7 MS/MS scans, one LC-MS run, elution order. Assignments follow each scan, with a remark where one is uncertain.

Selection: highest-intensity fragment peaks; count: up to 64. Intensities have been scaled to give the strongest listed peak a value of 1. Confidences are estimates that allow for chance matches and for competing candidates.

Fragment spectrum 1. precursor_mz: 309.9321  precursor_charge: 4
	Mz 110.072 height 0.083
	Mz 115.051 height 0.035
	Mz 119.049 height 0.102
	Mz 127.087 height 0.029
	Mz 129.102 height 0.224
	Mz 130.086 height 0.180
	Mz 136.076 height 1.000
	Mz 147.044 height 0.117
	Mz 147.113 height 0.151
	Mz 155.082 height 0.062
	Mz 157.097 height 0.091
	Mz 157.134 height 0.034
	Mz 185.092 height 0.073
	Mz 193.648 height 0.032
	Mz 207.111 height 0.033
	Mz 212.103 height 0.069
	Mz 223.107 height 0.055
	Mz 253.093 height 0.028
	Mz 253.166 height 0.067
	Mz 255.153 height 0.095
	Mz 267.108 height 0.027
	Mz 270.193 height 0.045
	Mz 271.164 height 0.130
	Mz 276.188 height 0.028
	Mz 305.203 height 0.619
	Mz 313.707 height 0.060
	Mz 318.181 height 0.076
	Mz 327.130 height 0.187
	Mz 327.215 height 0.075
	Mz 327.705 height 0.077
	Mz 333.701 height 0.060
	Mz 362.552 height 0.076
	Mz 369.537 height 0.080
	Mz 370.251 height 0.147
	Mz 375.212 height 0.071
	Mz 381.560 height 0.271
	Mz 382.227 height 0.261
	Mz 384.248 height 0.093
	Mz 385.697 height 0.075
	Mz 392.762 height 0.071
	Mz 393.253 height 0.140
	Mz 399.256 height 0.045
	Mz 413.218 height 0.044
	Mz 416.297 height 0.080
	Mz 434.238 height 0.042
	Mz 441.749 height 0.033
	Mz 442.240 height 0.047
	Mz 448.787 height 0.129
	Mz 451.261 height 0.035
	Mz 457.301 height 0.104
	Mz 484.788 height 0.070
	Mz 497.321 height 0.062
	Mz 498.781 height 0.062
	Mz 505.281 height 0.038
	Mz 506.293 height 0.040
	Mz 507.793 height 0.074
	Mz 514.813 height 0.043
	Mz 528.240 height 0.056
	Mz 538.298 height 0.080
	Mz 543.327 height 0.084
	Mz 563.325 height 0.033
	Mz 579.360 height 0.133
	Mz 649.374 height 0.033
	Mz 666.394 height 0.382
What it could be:
1. FPKTPSKYLR (85%)
Identified fragments: 136.076 Imm-Y | 255.153 y6(3+) | 270.193 y2-H2O | 333.701 y5(2+) | 382.227 y6(2+) | 434.238 y3-NH3 | 451.261 y3 | 579.360 y4 | 649.374 y5-NH3 | 666.394 y5

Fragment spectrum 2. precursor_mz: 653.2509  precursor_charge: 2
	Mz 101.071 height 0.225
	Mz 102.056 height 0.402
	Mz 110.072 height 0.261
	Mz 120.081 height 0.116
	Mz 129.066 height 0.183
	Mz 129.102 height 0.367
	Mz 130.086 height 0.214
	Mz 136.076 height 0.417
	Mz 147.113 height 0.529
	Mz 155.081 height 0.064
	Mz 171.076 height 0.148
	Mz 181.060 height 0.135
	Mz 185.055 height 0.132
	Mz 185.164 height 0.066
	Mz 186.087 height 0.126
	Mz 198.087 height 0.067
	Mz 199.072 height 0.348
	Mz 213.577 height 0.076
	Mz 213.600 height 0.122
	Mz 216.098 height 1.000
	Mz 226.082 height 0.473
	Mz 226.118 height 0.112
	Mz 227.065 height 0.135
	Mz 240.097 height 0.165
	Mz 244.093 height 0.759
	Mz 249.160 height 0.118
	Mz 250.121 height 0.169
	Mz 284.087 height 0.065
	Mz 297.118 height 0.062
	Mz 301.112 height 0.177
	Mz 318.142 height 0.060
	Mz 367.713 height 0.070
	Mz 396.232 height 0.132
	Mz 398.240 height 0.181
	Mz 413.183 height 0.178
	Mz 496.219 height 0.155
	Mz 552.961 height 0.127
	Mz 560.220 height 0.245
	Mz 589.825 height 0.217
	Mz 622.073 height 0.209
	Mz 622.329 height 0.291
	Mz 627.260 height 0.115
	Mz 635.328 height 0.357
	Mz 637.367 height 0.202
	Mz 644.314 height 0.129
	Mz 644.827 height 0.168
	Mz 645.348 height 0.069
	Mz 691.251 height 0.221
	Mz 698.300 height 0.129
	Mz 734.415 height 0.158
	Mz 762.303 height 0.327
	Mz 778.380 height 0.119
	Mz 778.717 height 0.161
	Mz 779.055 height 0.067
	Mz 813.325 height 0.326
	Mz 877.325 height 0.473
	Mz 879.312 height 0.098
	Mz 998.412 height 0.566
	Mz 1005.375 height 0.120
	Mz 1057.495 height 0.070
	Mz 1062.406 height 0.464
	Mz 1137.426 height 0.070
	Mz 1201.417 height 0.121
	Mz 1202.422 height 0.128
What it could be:
1. NEGQDAMM(ox)YCK (95%)
Identified fragments: 101.071 Imm-Q | 102.056 Imm-E | 129.102 y1-H2O | 130.086 y1-NH3 | 136.076 Imm-Y | 147.113 y1 | 186.087 int GQ | 216.098 a2 | 226.082 b2-H2O | 227.065 b2-NH3 | 244.093 b2 | 250.121 y2 | 284.087 b3-NH3 | 301.112 b3 | 413.183 y3 | 496.219 y4-CH4SO | 560.220 y4 | 627.260 y5-CH4SO | 691.251 y5 | 698.300 y6-CH4SO | 762.303 y6 | 813.325 y7-CH4SO | 877.325 y7 | 998.412 y9-CH4SO | 1005.375 y8 | 1062.406 y9

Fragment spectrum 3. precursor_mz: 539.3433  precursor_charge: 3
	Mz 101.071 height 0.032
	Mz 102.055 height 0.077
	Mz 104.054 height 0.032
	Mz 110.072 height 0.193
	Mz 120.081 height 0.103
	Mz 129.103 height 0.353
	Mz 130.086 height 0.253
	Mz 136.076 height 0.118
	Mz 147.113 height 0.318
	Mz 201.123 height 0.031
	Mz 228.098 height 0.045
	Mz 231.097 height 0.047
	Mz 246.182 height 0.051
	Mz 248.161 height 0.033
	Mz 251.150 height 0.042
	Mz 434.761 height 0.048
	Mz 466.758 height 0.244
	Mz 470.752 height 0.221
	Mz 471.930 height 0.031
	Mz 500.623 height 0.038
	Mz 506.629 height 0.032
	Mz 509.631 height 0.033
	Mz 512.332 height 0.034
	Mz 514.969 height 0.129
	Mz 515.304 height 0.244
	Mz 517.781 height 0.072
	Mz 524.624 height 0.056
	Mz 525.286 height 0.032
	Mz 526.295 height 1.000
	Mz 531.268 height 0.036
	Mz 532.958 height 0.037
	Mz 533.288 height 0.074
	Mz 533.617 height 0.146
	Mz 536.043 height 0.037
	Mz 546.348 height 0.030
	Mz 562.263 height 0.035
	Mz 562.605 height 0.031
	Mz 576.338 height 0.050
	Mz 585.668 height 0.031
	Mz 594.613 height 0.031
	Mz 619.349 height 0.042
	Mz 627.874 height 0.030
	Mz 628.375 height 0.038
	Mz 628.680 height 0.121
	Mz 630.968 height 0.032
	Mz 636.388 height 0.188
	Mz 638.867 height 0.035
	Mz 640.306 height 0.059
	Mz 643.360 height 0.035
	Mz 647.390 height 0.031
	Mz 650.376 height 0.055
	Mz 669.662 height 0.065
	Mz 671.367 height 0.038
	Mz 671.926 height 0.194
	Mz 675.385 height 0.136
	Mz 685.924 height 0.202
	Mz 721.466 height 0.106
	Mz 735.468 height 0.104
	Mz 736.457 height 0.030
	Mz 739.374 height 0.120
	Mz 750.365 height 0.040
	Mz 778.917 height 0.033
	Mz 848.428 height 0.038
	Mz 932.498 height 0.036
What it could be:
1. LHGRTLRPALVGVVK (90%)
Identified fragments: 110.072 Imm-H | 129.103 y1-H2O | 130.086 y1-NH3 | 147.113 y1 | 246.182 y2 | 251.150 b2 | 627.874 b12-NH3(2+) | 628.375 b12-NH3(2+) 13C | 636.388 b12(2+) | 685.924 b13(2+)

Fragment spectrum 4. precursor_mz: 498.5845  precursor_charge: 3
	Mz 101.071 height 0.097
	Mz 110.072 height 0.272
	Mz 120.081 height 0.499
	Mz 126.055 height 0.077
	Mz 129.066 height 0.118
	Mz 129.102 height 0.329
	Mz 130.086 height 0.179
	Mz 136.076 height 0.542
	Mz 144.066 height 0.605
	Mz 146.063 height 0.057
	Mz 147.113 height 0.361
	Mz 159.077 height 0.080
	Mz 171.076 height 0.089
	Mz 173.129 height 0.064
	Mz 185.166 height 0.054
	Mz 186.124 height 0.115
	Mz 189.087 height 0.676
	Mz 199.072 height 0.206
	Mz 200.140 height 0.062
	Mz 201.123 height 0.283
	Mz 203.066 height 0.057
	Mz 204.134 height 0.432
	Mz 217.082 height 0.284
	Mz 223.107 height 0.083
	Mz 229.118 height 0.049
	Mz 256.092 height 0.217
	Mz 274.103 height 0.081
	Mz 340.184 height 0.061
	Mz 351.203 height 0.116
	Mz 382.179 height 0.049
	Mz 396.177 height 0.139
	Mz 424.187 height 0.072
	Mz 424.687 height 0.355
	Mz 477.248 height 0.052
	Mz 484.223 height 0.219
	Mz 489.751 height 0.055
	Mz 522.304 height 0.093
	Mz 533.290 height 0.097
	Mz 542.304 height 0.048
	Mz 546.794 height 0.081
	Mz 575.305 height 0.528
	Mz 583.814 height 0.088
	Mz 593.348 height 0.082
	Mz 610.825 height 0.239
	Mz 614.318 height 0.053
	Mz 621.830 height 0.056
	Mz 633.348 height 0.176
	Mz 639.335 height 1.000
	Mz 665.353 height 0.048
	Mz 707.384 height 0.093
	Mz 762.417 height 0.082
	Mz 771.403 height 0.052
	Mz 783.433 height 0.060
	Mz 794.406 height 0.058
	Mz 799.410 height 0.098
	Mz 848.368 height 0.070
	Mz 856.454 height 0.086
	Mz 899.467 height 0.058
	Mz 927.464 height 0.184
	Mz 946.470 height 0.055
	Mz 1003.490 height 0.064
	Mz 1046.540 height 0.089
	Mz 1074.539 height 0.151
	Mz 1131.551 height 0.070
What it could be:
1. DTGAGSIREAGGAFGK (90%)
Identified fragments: 101.071 int GA-CO | 120.081 Imm-F | 129.066 int GA | 129.102 y1-H2O | 130.086 y1-NH3 | 147.113 y1 | 159.077 int TG | 173.129 int SI-CO | 186.124 y2-H2O | 189.087 a2 | 199.072 b2-H2O | 201.123 int SI | 204.134 y2 | 217.082 b2 | 256.092 b3-H2O | 274.103 b3 | 351.203 y3 | 546.794 y11(2+) | 575.305 y12(2+) | 610.825 y13(2+) | 639.335 y14(2+)

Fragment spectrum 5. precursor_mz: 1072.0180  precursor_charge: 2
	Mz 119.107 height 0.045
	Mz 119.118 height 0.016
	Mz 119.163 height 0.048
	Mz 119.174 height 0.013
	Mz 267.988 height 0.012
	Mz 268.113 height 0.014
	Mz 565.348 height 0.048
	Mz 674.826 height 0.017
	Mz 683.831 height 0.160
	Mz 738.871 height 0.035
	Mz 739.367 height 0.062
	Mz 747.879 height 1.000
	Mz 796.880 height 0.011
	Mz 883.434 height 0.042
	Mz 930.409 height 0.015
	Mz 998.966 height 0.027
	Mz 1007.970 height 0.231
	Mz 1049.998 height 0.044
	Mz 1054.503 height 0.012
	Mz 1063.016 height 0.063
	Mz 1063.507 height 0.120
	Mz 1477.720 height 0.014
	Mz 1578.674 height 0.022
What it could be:
1. TFEGVDPQNTSMRDVYRK (60%)
Identified fragments: 565.348 y4 | 738.871 y12-H2O(2+) | 739.367 y12-NH3(2+) | 747.879 y12(2+) | 796.880 y13-NH3(2+) | 883.434 y15(2+) | 998.966 b17(2+) | 1063.016 prec-H2O(2+) | 1063.507 prec-NH3(2+) | 1477.720 y12-NH3 | 1578.674 b14

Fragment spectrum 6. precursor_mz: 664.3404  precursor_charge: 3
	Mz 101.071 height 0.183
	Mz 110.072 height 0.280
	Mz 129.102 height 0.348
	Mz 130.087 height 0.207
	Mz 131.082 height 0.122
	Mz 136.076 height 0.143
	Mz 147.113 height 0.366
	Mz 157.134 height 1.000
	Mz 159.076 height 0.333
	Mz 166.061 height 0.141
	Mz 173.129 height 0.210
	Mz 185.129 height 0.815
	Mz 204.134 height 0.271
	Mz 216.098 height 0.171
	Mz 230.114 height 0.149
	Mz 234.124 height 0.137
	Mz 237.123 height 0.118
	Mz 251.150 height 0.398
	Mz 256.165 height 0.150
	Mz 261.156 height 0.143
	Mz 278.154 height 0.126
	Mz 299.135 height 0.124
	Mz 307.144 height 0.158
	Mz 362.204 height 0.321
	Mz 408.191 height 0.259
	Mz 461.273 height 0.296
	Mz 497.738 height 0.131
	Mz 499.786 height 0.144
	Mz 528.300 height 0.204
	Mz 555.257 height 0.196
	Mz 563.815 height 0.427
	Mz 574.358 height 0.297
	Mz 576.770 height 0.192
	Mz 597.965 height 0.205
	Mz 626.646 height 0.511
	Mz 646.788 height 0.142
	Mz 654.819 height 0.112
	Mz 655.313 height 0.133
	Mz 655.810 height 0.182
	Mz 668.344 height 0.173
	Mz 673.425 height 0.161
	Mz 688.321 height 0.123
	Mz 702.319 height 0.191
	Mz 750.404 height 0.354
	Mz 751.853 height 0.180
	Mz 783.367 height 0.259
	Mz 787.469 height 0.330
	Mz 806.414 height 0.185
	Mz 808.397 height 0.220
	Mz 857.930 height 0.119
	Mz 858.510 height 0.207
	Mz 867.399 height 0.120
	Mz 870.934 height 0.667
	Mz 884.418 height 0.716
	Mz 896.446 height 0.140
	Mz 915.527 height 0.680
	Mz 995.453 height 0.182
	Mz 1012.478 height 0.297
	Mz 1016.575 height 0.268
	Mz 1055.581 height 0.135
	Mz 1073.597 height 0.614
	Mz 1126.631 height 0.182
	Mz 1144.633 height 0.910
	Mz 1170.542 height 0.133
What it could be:
1. LHEYSRVITVDGNICSGK (60%)
Identified fragments: 110.072 Imm-H | 129.102 y1-H2O | 130.087 y1-NH3 | 136.076 Imm-Y | 147.113 y1 | 204.134 y2 | 251.150 b2 | 626.646 y17(3+) | 806.414 y15(2+) | 870.934 y16(2+)
Likely co-fragmented peptide: AIAGTGANVIVTGGK [z=2] - 185.129 b2 | 256.165 b3 | 261.156 y3 | 362.204 y4 | 461.273 y5 | 574.358 y6 | 673.425 y7 | 787.469 y8 | 858.510 y9 | 915.527 y10 | 1016.575 y11 | 1073.597 y12 | 1144.633 y13

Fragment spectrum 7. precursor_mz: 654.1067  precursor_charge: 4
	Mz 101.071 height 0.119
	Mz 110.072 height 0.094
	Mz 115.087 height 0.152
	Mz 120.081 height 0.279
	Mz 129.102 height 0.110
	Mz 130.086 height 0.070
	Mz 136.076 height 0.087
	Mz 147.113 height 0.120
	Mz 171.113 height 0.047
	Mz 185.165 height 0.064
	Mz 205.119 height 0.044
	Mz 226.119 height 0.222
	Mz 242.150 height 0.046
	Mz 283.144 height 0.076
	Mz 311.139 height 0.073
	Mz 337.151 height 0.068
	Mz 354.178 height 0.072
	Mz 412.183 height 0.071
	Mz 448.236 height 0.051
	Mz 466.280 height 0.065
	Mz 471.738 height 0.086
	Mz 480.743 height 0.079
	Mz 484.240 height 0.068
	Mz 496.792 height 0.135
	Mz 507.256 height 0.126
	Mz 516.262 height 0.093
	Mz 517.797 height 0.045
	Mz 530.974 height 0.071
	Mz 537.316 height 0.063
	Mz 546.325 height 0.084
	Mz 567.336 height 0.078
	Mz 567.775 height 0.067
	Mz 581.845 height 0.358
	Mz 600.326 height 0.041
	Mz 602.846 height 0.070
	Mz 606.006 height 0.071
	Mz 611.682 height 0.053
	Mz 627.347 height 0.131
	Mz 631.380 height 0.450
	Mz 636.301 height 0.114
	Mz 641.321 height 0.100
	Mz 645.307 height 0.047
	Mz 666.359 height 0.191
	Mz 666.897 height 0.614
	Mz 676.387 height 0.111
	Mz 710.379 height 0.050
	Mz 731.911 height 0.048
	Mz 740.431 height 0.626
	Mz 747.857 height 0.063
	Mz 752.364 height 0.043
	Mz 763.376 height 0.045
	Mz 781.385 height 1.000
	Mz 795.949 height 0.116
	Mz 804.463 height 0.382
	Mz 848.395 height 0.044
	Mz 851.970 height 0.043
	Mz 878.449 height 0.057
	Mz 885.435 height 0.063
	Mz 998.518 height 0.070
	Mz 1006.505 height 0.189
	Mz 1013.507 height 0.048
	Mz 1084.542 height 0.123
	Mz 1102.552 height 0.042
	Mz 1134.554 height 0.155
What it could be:
1. (pyro)-QRVVAEDPQQFAVAVPHTTRPRK (99%)
Identified fragments: 101.071 Imm-Q | 110.072 Imm-H | 120.081 Imm-F | 129.102 y1-H2O | 130.086 y1-NH3 | 147.113 y1 | 171.113 int VA | 226.119 int PQ | 242.150 int AVA | 354.178 int PQQ | 466.280 b4 | 496.792 y8(2+) | 537.316 b5 | 546.325 y9(2+) | 581.845 y10(2+) | 611.682 y16(3+) | 631.380 y11(2+) | 641.321 b11(2+) | 666.359 b6 | 666.897 y12(2+) | 740.431 y13(2+) | 763.376 b7-H2O | 781.385 b7 | 795.949 y14-NH3(2+) | 804.463 y14(2+) | 1006.505 b9 | 1134.554 b10

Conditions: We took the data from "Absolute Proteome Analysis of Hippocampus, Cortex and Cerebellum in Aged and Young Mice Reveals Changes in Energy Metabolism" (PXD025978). Sampled organism(s): Mus musculus. Recorded for this sample: strain: C57BL/10J; extract: SDS lysate, MED FASP LysC and trypsin digest. Peptides were generated by digestion with trypsin. Run on Q Exactive HF, fragmented with HCD.